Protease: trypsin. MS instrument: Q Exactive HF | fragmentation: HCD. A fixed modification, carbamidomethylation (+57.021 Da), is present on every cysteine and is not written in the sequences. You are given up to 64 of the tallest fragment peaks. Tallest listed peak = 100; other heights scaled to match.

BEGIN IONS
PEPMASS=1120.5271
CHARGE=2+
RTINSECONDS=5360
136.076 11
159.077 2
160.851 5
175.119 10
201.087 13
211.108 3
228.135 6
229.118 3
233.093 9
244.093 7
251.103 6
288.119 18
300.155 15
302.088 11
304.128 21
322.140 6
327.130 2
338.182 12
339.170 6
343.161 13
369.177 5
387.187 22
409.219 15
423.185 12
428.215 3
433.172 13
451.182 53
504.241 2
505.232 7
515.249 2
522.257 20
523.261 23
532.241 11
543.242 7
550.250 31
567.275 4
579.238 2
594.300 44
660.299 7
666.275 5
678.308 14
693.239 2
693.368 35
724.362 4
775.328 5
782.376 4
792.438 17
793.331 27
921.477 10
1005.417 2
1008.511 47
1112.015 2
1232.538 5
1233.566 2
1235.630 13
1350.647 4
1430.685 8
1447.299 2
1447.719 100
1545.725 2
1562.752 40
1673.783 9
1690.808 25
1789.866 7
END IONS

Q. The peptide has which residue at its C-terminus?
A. Residue: arginine (R).

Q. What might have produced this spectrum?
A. YSAEVQDPDNISEVVANAYR (prob. 99%)

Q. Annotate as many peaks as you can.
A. y(1) 175.119; y(2) 338.182; y(3) 409.219; y(4) 523.261; y(5) 594.300; y(6) 693.368; y(7) 792.438; y(8) 921.477; y(9) 1008.511; y(11) 1235.630; y(13) 1447.719; y(13) 2+ 724.362; y(14) 1562.752; y(15) 1690.808; y(16) 1789.866; b(2) 251.103; b(3) 322.140; b(4) 451.182; b(5) 550.250; b(6) 678.308; b(7) 793.331; b(9) 1005.417; b(11) 1232.538; y(13)-NH3 1430.685; y(14)-NH3 1545.725; y(15)-NH3 1673.783; b(2)-H2O 233.093; b(3)-H2O 304.128; b(4)-H2O 433.172; b(5)-H2O 532.241; b(6)-H2O 660.299; b(7)-H2O 775.328; a(4) 423.185; a(5) 522.257; parent-NH3 2+ 1112.015; int SA 159.077; int AE 201.087; int EV-H2O 211.108; int VQ 228.135; int EV 229.118; int QD 244.093; int SAE 288.119; int AEV 300.155; int PDN 327.130; int VQD 343.161; int SAEV 387.187; int AEVQ 428.215; immonium Y 136.076

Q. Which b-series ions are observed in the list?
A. b2, b3, b4, b5, b6, b7, b9 and b11.

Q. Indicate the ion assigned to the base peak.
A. m/z 1447.719, ion y(13), the last 13 residues (PDNISEVVANAYR), charge 1+.

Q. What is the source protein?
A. Acetolactate synthase large subunit (BSQ49_01410, A0A3Q8CL59, Liquorilactobacillus hordei), residues 134 to 153.